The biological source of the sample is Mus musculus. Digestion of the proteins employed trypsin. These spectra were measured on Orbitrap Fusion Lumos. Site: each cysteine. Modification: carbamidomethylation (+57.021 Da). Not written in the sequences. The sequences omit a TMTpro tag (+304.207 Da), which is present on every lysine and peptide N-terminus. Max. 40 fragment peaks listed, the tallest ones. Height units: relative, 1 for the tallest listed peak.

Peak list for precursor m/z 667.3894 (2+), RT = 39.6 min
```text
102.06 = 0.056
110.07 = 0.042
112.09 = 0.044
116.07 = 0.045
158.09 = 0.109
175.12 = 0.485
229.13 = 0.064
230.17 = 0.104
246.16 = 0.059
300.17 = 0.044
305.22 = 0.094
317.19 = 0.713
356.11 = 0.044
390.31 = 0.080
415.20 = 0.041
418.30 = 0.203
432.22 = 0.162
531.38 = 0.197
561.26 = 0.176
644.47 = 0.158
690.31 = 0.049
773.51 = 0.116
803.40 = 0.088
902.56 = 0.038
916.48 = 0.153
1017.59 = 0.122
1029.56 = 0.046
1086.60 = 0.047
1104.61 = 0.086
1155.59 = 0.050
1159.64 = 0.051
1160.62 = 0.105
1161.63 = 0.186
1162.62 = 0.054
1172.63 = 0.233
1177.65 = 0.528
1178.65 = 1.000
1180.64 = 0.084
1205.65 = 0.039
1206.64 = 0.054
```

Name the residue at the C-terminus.
R (arginine).

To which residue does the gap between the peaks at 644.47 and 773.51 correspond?
Between the peaks lies a gap of 129.04, matching glutamate (E), for which the residue mass is 129.04.

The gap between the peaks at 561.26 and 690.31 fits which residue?
Measured gap 129.05 versus residue mass 129.04: a match to glutamate (E).

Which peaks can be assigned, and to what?
175.12 y1 +R
246.16 y2 +A
317.19 y3 +A
432.22 y4 +D
561.26 y5 +E
690.31 y6 +E
803.40 y7 +L
916.48 y8 +L
418.30 b1 +L
531.38 b2 +L
644.47 b3 +L
773.51 b4 +E
902.56 b5 +E
1017.59 b6 +D
158.09 y1-NH3
229.13 y2-NH3
300.17 y3-NH3
415.20 y4-NH3
390.31 a1
102.06 Imm-E
112.09 Imm-R-NH3
305.22 intact tag

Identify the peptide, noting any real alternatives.
LLLEEDAAR
Posterior probability: 0.99

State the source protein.
Inositol polyphosphate-4-phosphatase type I A (Inpp4a, Q9EPW0), residues 265 to 273.